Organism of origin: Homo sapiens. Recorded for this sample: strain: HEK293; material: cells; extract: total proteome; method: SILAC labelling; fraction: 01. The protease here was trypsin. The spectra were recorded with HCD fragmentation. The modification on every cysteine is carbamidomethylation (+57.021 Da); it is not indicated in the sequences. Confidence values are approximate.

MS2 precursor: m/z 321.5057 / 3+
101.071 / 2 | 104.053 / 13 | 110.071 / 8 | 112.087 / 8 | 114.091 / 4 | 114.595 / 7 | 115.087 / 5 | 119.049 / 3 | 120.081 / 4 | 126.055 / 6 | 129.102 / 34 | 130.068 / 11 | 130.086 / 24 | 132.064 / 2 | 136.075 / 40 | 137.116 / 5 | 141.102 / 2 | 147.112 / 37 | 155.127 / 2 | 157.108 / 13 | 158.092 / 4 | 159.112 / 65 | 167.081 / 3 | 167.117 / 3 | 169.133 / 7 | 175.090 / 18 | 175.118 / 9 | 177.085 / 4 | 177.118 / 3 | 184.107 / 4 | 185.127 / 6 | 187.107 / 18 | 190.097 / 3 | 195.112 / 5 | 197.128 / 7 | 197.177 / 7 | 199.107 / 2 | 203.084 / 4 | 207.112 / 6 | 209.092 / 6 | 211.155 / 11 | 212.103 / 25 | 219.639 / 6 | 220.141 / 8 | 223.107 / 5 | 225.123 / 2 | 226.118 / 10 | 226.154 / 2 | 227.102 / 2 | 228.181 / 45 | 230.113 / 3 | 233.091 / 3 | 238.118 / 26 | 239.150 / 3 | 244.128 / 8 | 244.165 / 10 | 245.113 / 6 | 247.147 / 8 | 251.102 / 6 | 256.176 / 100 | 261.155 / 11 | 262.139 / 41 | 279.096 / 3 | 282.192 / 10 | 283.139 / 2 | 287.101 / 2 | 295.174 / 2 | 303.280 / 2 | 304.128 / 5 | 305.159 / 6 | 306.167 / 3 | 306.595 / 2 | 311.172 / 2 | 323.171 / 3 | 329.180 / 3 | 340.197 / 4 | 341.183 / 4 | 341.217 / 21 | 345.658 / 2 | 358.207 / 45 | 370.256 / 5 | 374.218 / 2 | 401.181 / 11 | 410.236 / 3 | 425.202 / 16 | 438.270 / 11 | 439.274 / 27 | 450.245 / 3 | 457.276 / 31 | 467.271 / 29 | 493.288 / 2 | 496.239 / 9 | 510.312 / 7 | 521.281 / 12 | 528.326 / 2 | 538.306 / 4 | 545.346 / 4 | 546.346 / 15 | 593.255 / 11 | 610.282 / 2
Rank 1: RVPNAYDK
Reliability: 0.99
Close rivals: none close
PTMs: none
Molecular formula: C42H67N13O13
Calculated mass: 961.4981 Da
Organism: Homo sapiens
Neutral mass: 961.495 Da
Stretches of unproven order: R1-V2
Ion assignments: 147.112 y1; 262.139 y2; 425.202 y3; 496.239 y4; 610.282 y5; 256.176 b2; 177.118 b3^2+; 467.271 b4; 538.306 b5; 129.102 y1-H2O; 130.086 y1-NH3; 244.128 y2-H2O; 245.113 y2-NH3; 593.255 y5-NH3; 345.658 y6-NH3^2+; 239.150 b2-NH3; 120.081 b2-NH3^2+; 450.245 b4-NH3; 521.281 b5-NH3; 228.181 a2; 439.274 a4; 510.312 a5; 283.139 PNA internal; 311.172 VPN internal; 112.087 Imm-R-NH3; 136.075 Imm-Y